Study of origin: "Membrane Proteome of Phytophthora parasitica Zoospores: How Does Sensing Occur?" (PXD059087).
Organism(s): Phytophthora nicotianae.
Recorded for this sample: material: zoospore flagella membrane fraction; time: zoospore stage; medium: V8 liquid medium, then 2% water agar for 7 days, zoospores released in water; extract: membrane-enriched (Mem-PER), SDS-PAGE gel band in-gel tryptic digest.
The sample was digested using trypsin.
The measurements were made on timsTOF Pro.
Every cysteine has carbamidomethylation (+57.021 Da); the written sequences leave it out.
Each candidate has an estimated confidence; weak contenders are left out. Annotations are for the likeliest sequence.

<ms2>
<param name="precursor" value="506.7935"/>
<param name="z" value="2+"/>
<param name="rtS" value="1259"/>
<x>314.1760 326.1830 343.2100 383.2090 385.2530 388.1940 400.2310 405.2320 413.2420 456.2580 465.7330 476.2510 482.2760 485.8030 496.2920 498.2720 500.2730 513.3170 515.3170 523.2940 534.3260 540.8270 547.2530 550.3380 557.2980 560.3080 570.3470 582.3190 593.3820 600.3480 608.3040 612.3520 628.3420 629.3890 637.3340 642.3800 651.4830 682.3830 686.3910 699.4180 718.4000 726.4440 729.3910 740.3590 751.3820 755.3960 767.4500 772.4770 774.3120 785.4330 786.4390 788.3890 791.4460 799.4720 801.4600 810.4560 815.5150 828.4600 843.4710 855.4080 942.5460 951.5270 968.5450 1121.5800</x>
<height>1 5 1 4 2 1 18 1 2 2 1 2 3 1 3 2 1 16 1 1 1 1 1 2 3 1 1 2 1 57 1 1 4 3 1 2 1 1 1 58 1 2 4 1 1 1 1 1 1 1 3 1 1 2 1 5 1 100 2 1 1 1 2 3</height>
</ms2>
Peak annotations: 314.1760 b3; 326.1830 y3-NH3; 343.2100 y3; 383.2090 y4-NH3; 400.2310 y4; 413.2420 b4; 496.2920 y5-NH3; 500.2730 b5; 513.3170 y5; 600.3480 y6; 699.4180 y7; 810.4560 y8-H2O; 828.4600 y8
Putative peptide: AIEVSIGPAR
Probability correct: 0.99
Lower-ranked matches: none in contention
PTMs: none
Theoretical neutral mass: 1011.5713 Da
Mass error: +1.1 ppm
Matched intensity: 76%
Backbone bonds with an ion: 6 of 9
Measured neutral mass: 1011.572 Da